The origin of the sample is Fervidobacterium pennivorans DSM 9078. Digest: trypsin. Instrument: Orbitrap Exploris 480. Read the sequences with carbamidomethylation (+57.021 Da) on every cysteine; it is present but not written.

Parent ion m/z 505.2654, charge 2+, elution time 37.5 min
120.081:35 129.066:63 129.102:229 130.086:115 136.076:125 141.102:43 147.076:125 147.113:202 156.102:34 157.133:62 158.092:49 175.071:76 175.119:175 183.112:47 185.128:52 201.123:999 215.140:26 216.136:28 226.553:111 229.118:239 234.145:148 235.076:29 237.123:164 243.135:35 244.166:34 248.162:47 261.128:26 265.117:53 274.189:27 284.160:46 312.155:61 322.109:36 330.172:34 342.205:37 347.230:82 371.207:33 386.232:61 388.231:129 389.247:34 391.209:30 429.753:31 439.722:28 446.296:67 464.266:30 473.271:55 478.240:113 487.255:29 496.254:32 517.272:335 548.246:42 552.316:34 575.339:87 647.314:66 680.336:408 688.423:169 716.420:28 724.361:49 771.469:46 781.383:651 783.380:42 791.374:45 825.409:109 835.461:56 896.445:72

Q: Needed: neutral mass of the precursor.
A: Taking the proton mass 1.00728 off the m/z and then multiplying by 2 gives 1008.516 Da.

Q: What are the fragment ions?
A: 129.102 = y1-H2O, 130.086 = y1-NH3, 147.076 = a2, 147.113 = y1, 175.071 = b2, 215.140 = y4-NH3²⁺, 216.136 = y2-H2O, 234.145 = y2, 322.109 = b3, 347.230 = y3, 446.296 = y4, 575.339 = y5, 688.423 = y6, 835.461 = y7

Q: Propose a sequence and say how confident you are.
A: SSM(ox)LEVLSK, 0.99

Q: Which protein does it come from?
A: ABC-type dipeptide/oligopeptide/nickel transport system, permease component (Ferpe_0613, H9UB50), residues 233 to 241.

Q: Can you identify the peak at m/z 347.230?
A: The m/z 347.230 peak is y3, meaning the last 3 residues (LSK), charge 1+.

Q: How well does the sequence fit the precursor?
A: Against the calculated m/z of 505.2654, the error is +0.1 ppm.